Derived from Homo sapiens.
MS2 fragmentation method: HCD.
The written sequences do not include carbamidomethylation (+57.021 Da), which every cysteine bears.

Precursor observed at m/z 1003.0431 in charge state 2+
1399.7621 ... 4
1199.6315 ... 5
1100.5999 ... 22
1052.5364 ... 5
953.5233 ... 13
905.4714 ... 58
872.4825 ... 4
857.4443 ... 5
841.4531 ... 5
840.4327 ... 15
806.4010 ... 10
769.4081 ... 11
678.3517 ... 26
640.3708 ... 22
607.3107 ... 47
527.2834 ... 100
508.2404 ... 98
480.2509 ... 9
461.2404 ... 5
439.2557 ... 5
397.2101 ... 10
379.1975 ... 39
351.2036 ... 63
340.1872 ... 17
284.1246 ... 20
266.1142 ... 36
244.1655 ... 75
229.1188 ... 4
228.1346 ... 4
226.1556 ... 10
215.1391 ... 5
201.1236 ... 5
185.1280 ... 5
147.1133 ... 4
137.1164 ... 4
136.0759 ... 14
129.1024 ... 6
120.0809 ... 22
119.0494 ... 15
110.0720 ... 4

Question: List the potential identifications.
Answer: (pyro)-QGPLEVAQVFLAEIPADPK, probability 99%

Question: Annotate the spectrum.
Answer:
147.1133	y1
244.1655	y2
527.2834	y5
640.3708	y6
769.4081	y7
840.4327	y8
953.5233	y9
1100.5999	y10
266.1142	b3
379.1975	b4
508.2404	b5
607.3107	b6
678.3517	b7
806.4010	b8
905.4714	b9
1052.5364	b10
129.1024	y1-H2O
226.1556	y2-H2O
351.2036	a4
185.1280	int(LA)
201.1236	int(EV-CO)
228.1346	int(QV)
229.1188	int(EV)
284.1246	int(PAD)
340.1872	int(PLE)
397.2101	int(GPLE)
439.2557	int(PLEV)
461.2404	int(FLAE)
120.0809	immonium F

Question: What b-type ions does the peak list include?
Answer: b3, b4, b5, b6, b7, b8, b9 and b10.